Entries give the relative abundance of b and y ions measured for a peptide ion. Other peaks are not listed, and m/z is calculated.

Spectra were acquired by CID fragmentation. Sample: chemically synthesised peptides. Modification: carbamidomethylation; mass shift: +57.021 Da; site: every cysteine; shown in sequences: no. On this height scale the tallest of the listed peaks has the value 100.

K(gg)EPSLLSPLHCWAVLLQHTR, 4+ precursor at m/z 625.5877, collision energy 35
    m/z 276.1666 (2.00) [y2]
    m/z 327.6877 (2.00) [y5++]
    m/z 372.1878 (8.00) [b2]
    m/z 384.2298 (3.00) [y6++]
    m/z 413.2256 (7.00) [y3]
    m/z 433.7640 (2.00) [y7++]
    m/z 435.2400 (1.00) [b7++]
    m/z 474.2471 (3.00) [y11+++]
    m/z 511.9417 (2.00) [y12+++]
    m/z 540.3084 (1.00) [b9++]
    m/z 541.2841 (14.00) [y4]
    m/z 544.2927 (7.00) [y13+++]
    m/z 545.2767 (8.00) [b13+++]
    m/z 562.3222 (1.00) [y9++]
    m/z 573.3033 (6.00) [y14+++]
    m/z 608.8379 (2.00) [b10++]
    m/z 615.9942 (2.00) [b15+++]
    m/z 642.3375 (3.00) [y10++]
    m/z 648.6927 (2.00) [y16+++]
    m/z 654.3682 (11.00) [y5]
    m/z 669.3566 (6.00) [b5]
    m/z 677.7034 (2.00) [y17+++]
    m/z 688.8532 (1.00) [b11++]
    m/z 710.8669 (100.00) [y11++]
    m/z 742.0613 (5.00) [b18+++]
    m/z 753.0685 (3.00) [y19+++]
    m/z 767.4523 (9.00) [y6]
    m/z 781.8928 (2.00) [b12++]
    m/z 782.4407 (5.00) [b6]
    m/z 815.9354 (23.00) [y13++]
    m/z 817.4114 (10.00) [b13++]
    m/z 859.4514 (9.00) [y14++]
    m/z 866.5207 (13.00) [y7]
    m/z 869.4727 (4.00) [b7]
    m/z 915.9934 (6.00) [y15++]
    m/z 923.4876 (11.00) [b15++]
    m/z 937.5578 (1.00) [y8]
    m/z 972.5355 (3.00) [y16++]
    m/z 980.0297 (2.00) [b16++]
    m/z 1064.5779 (1.00) [y18++]

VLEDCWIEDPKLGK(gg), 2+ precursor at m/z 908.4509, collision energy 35
    m/z 318.1772 (3.00) [y2]
    m/z 431.2613 (5.00) [y3]
    m/z 457.2293 (2.00) [b4]
    m/z 507.2849 (1.00) [y8++]
    m/z 559.3562 (3.00) [y4]
    m/z 600.3246 (1.00) [y9++]
    m/z 617.2599 (2.00) [b5]
    m/z 656.4090 (100.00) [y5]
    m/z 680.3399 (3.00) [y10++]
    m/z 737.8534 (3.00) [y11++]
    m/z 749.8660 (2.00) [b12++]
    m/z 771.4359 (12.00) [y6]
    m/z 778.3767 (2.00) [b13++]
    m/z 802.3747 (7.00) [y12++]
    m/z 803.3392 (11.00) [b6]
    m/z 858.9167 (5.00) [y13++]
    m/z 900.4785 (6.00) [y7]
    m/z 916.4233 (5.00) [b7]
    m/z 1013.5626 (13.00) [y8]
    m/z 1045.4659 (8.00) [b8]
    m/z 1160.4928 (32.01) [b9]
    m/z 1199.6418 (7.00) [y9]
    m/z 1359.6726 (4.00) [y10]
    m/z 1385.6406 (1.00) [b11]
    m/z 1474.6995 (2.00) [y11]
    m/z 1498.7246 (4.00) [b12]
    m/z 1555.7461 (3.00) [b13]

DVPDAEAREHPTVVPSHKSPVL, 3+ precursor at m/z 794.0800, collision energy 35
    m/z 328.2231 (17.40) [y3]
    m/z 415.2551 (13.04) [y4]
    m/z 432.7505 (8.70) [y8++]
    m/z 482.2847 (4.35) [y9++]
    m/z 531.8190 (2.17) [y10++]
    m/z 543.3501 (15.22) [y5]
    m/z 560.7545 (17.40) [b10++]
    m/z 609.2809 (4.35) [b11++]
    m/z 630.8691 (45.65) [y12++]
    m/z 659.8047 (10.87) [b12++]
    m/z 680.4090 (8.70) [y6]
    m/z 699.3986 (4.35) [y13++]
    m/z 709.3389 (30.44) [b13++]
    m/z 758.8732 (100.00) [b14++]
    m/z 767.4410 (4.35) [y7]
    m/z 841.9705 (4.35) [y15++]
    m/z 850.9156 (2.17) [b16++]
    m/z 864.4938 (97.82) [y8]
    m/z 877.4890 (19.57) [y16++]
    m/z 919.4450 (17.40) [b17++]
    m/z 942.0103 (6.52) [y17++]
    m/z 963.5622 (19.57) [y9]
    m/z 977.5289 (15.22) [y18++]
    m/z 983.4429 (67.41) [b9]
    m/z 1027.0085 (26.09) [b19++]
    m/z 1035.0424 (10.87) [y19++]
    m/z 1062.6306 (8.70) [y10]
    m/z 1075.5349 (6.52) [b20++]
    m/z 1083.5687 (86.94) [y20++]
    m/z 1120.5018 (43.47) [b10]
    m/z 1163.6783 (4.35) [y11]
    m/z 1260.7311 (8.70) [y12]
    m/z 1516.7390 (6.52) [b14]

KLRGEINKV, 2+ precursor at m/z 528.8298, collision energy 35
    m/z 246.1812 (3.00) [y2]
    m/z 349.2214 (1.00) [b6++]
    m/z 360.2242 (2.00) [y3]
    m/z 398.2874 (6.00) [b3]
    m/z 406.2429 (4.00) [b7++]
    m/z 464.7823 (3.00) [y8++]
    m/z 470.2903 (100.00) [b8++]
    m/z 473.3082 (3.00) [y4]
    m/z 584.3515 (6.00) [b5]
    m/z 659.3723 (1.00) [y6]
    m/z 697.4355 (8.00) [b6]
    m/z 811.4785 (18.01) [b7]
    m/z 815.4734 (1.00) [y7]
    m/z 928.5574 (1.00) [y8]

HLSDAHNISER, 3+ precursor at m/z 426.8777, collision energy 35
    m/z 175.1190 (4.00) [y1]
    m/z 251.1503 (18.01) [b2]
    m/z 252.6425 (3.00) [y4++]
    m/z 331.1562 (18.01) [b6++]
    m/z 378.1934 (9.00) [y6++]
    m/z 388.1777 (22.00) [b7++]
    m/z 391.1936 (17.00) [y3]
    m/z 413.7119 (100.00) [y7++]
    m/z 444.7198 (6.00) [b8++]
    m/z 453.2092 (48.00) [b4]
    m/z 471.2254 (1.00) [y8++]
    m/z 488.2358 (1.00) [b9++]
    m/z 504.2776 (16.00) [y4]
    m/z 514.7414 (20.00) [y9++]
    m/z 524.2463 (16.00) [b5]
    m/z 552.7571 (4.00) [b10++]
    m/z 571.2834 (22.00) [y10++]
    m/z 618.3206 (35.01) [y5]
    m/z 661.3052 (2.00) [b6]
    m/z 755.3795 (1.00) [y6]

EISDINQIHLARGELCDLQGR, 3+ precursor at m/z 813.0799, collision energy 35
    m/z 445.1929 (4.00) [b4]
    m/z 473.2831 (18.01) [y4]
    m/z 558.2770 (4.00) [b5]
    m/z 588.3100 (3.00) [y5]
    m/z 602.2986 (14.00) [y10++]
    m/z 637.8171 (30.00) [y11++]
    m/z 672.3199 (2.00) [b6]
    m/z 694.3592 (33.01) [y12++]
    m/z 695.8755 (9.00) [b12++]
    m/z 724.3862 (2.00) [b13++]
    m/z 748.3406 (7.00) [y6]
    m/z 762.8886 (77.00) [y13++]
    m/z 788.9075 (5.00) [b14++]
    m/z 800.3785 (3.00) [b7]
    m/z 819.4307 (18.99) [y14++]
    m/z 845.4496 (3.00) [b15++]
    m/z 861.4247 (8.00) [y7]
    m/z 883.4600 (23.00) [y15++]
    m/z 913.4625 (3.00) [b8]
    m/z 925.4649 (1.00) [b16++]
    m/z 940.4814 (89.01) [y16++]
    m/z 982.9784 (14.00) [b17++]
    m/z 990.4673 (2.00) [y8]
    m/z 997.0234 (25.00) [y17++]
    m/z 1039.5204 (1.00) [b18++]
    m/z 1047.4888 (7.00) [y9]
    m/z 1050.5215 (4.00) [b9]
    m/z 1054.5369 (20.00) [y18++]
    m/z 1098.0530 (100.00) [y19++]
    m/z 1103.5497 (2.00) [b19++]
    m/z 1132.0604 (1.00) [b20++]
    m/z 1163.6055 (4.00) [b10]
    m/z 1234.6426 (2.00) [b11]